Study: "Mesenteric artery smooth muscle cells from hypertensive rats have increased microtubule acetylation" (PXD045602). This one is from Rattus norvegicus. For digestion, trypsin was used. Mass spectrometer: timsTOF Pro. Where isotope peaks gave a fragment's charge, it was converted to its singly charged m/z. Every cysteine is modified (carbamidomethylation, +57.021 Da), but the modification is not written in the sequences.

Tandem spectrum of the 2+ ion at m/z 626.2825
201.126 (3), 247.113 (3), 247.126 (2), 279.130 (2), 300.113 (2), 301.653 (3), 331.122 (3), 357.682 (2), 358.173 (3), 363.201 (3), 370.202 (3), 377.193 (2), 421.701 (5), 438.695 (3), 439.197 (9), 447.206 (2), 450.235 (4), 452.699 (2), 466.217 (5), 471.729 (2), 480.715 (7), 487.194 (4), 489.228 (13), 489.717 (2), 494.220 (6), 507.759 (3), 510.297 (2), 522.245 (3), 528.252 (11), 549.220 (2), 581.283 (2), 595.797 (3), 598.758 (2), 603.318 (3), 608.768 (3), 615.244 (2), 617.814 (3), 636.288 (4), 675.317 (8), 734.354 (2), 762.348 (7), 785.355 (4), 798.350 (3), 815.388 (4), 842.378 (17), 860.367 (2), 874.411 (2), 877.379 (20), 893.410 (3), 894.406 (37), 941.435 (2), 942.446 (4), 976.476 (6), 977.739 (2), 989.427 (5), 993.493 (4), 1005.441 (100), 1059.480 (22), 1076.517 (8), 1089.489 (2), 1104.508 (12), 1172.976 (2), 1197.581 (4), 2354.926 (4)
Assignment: YGGLHFSDQVE
Confidence in the match: 98%
Other candidates: none found
Calculated monoisotopic mass: 1250.5568 Da
Error: -5.0 ppm
Explained intensity: 43%
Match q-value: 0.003
From protein: Collagen alpha-2(VI) chain (Col6a2, A6JKC0)
Species: Rattus norvegicus
Termini: one end was not made by the enzyme
Residues whose order the peaks leave open: Y1-H5
Peak annotations:
201.126 3 unassigned
247.113 3 unassigned
247.126 2 y2
279.130 2 unassigned
300.113 2 unassigned
301.653 3 unassigned
331.122 3 internal SDQ
357.682 2 unassigned
358.173 3 unassigned
363.201 3 unassigned
370.202 3 unassigned
377.193 2 unassigned
421.701 5 unassigned
438.695 3 unassigned
439.197 9 b8^2
447.206 2 unassigned
450.235 4 unassigned
452.699 2 unassigned
466.217 5 unassigned
471.729 2 unassigned
480.715 7 unassigned
487.194 4 internal HFSD
489.228 13 unassigned
489.717 2 unassigned
494.220 6 b9-H2O^2
507.759 3 unassigned
510.297 2 unassigned
522.245 3 unassigned
528.252 11 b5
549.220 2 unassigned
581.283 2 unassigned
595.797 3 unassigned
598.758 2 unassigned
603.318 3 unassigned
608.768 3 unassigned
615.244 2 unassigned
617.814 3 unassigned
636.288 4 unassigned
675.317 8 b6
734.354 2 a7
762.348 7 b7
785.355 4 unassigned
798.350 3 unassigned
815.388 4 unassigned
842.378 17 unassigned
860.367 2 unassigned
874.411 2 unassigned
877.379 20 b8
893.410 3 unassigned
894.406 37 unassigned
941.435 2 unassigned
942.446 4 unassigned
976.476 6 unassigned
977.739 2 unassigned
989.427 5 unassigned
993.493 4 unassigned
1005.441 100 b9
1059.480 22 unassigned
1076.517 8 unassigned
1089.489 2 unassigned
1104.508 12 b10
1172.976 2 unassigned
1197.581 4 unassigned
2354.926 4 unassigned